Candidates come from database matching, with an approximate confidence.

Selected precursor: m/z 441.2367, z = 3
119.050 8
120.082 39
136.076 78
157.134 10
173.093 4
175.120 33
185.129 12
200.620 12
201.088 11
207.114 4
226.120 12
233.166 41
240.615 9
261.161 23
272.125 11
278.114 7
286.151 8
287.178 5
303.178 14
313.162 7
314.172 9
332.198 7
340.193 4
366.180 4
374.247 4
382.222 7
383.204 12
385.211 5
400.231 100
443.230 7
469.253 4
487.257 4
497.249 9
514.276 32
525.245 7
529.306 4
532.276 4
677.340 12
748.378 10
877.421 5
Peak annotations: {"120.082": "imm F", "136.076": "imm Y", "157.134": "LA-CO internal", "173.093": "AE-CO internal", "175.120": "y1+", "185.129": "LA internal", "200.620": "y3++", "201.088": "AE internal", "226.120": "PQ internal", "233.166": "a2+", "261.161": "b2+", "272.125": "AEA internal", "278.114": "YN internal", "286.151": "y2-NH3+", "303.178": "y2+", "314.172": "LAE internal", "332.198": "FLA internal", "366.180": "y6-NH3++", "374.247": "b3+", "382.222": "y3-H2O+", "383.204": "y3-NH3+", "385.211": "LAEA internal", "400.231": "y3+", "497.249": "y4-NH3+", "514.276": "y4+", "677.340": "y5+", "748.378": "y6+", "877.421": "y7+"}
Peptide: LFLAEAYNPQR
Match confidence: very high
Formula: C61H92N16O17; Explained intensity: 89%; Backbone bonds with an ion: 9 of 10; Observed mass: 1320.688 Da

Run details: Organism of origin: Homo sapiens. Enzyme: trypsin. Fragmentation mode: HCD.